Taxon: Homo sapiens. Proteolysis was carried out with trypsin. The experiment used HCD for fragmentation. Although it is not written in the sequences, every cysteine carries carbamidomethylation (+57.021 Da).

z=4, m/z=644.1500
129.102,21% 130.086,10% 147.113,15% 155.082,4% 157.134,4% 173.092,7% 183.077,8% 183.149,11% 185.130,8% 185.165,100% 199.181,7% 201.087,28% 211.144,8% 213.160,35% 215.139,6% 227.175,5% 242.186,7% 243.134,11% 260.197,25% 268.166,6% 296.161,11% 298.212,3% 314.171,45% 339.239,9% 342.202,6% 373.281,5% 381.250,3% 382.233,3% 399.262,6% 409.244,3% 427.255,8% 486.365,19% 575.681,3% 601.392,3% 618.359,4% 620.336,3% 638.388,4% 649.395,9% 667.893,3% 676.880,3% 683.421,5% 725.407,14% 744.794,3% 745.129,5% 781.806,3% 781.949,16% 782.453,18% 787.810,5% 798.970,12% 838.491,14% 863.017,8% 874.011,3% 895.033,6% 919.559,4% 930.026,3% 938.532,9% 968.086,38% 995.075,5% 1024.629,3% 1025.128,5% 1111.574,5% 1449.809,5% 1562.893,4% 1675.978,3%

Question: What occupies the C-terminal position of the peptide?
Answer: The residue is lysine (K).

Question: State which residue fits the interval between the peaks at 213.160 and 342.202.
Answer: gap=129.042; residue=glutamate (E); residue mass=129.043

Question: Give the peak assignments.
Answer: y1-H2O (129.102), y1-NH3 (130.086), y1 (147.113), int(AL-CO) (157.134), int(EA-CO) (173.092), int(EA-H2O) (183.077), int(LP-CO) (183.149), int(AL) (185.130), a2 (185.165), int(LL-CO) (199.181), int(EA) (201.087), int(LP) (211.144), b2 (213.160), int(LE-CO) (215.139), int(LL) (227.175), y2-H2O (242.186), int(LE) (243.134), y2 (260.197), int(LEA-H2O) (296.161), int(ALL) (298.212), int(LEA) (314.171), int(PLK) (339.239), b3 (342.202), y3 (373.281), int(LEAL) (427.255), y4 (486.365), y16(3+) (575.681), y5 (601.392), int(PLKGLE) (638.388), y12(2+) (649.395), y19(3+) (683.421), y21(3+) (744.794), y21(3+) M+1 (745.129), y22(3+) (787.810), y15(2+) (798.970), y16(2+) (863.017), y17(2+) (919.559), y18(2+) (968.086), y19(2+) (1024.629), y19(2+) M+1 (1025.128)

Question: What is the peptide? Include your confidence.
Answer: {"VLEALLPLKGLEERVAAAVDLIIK": "very strong"}